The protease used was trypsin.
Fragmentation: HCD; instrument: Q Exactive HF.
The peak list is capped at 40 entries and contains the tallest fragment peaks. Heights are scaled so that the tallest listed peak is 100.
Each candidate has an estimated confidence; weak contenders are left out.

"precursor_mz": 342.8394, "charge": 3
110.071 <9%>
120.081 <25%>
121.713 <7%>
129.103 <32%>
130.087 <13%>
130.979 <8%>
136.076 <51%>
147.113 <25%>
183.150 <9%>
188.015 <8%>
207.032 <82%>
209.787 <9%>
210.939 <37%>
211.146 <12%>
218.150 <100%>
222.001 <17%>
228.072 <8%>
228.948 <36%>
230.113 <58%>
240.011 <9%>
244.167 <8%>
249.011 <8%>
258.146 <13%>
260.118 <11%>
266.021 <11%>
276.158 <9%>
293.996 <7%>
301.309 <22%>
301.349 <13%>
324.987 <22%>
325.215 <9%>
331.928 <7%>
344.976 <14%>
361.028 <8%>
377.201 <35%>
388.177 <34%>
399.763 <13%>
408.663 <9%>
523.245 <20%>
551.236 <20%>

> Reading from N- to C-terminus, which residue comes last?
K, lysine.

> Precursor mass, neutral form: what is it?
1025.496 Da, calculated as (m/z − 1.00728) × 3.

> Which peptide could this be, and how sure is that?
RCQYVTEK (99%)

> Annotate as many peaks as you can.
129.103: y1-H2O, 130.087: y1-NH3, 136.076: imm. Y, 147.113: y1, 258.146: y2-H2O, 260.118: b2, 276.158: y2, 377.201: y3, 388.177: b3, 523.245: a4, 551.236: b4

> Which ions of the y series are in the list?
y1, y2 and y3.

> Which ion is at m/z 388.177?
m/z 388.177 is b3: the first 3 residues (RCQ), charge 1+.